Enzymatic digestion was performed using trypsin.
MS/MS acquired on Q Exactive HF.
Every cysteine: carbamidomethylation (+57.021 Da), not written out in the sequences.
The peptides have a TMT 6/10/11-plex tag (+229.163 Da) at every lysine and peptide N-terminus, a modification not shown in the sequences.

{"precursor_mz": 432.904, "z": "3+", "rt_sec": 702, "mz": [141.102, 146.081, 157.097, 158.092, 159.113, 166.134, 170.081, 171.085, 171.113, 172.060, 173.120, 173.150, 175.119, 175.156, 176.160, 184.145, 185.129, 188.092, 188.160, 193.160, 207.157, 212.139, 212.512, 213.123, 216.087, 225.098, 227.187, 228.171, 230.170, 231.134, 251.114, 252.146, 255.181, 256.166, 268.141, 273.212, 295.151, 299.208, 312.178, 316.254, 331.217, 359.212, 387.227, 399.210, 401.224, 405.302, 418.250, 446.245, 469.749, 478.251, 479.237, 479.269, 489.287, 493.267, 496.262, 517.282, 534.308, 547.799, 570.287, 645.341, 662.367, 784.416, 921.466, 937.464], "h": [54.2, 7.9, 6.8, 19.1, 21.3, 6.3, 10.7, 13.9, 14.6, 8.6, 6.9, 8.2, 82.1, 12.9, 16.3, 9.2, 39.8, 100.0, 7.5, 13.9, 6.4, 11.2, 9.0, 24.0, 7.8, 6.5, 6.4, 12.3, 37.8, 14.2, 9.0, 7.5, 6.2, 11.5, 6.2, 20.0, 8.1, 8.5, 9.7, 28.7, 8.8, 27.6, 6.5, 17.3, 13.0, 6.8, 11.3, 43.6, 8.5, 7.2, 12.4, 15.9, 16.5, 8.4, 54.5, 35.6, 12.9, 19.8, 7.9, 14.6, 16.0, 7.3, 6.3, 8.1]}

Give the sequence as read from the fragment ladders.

Charge 3+ and m/z 432.904 put the neutral mass of the precursor at 1295.690 Da.

y series, reading in from the C-terminus, initial value water plus a proton (19.018):
y1 175.119: +156.101 = R
y2 312.178: +137.059 = H
y3 399.210: +87.032 = S
y4 496.262: +97.052 = P
Difference between MH+ and the last y ion: 800.44 = a stretch that the mass alone does not identify

For the b series, read from the N-terminus and start from a proton (1.007):
b1 359.212: +358.205 = E with the terminal +229.16
b2 446.245: +87.033 = S
b3 517.282: +71.037 = A
b4 645.341: +128.059 = Q

b 645.341 plus y 496.262 differs from the neutral mass plus two protons by 156.10 = R

The peptide matched here is ESAQRPSHR; its mass is calculated as 1295.690 Da.

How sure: confident, 99%
Assignments:
- 175.12: y1
- 312.18: y2
- 399.21: y3
- 496.26: y4
- 469.75: y8 2+
- 359.21: b1
- 446.25: b2
- 517.28: b3
- 645.34: b4
- 401.22: b5 2+
- 493.27: b7 2+
- 158.09: y1-NH3
- 295.15: y2-NH3
- 478.25: y4-H2O
- 479.24: y4-NH3
- 921.47: y8-NH3
- 784.42: b5-NH3
- 331.22: a1
- 418.25: a2
- 489.29: a3
- 230.17: tag ion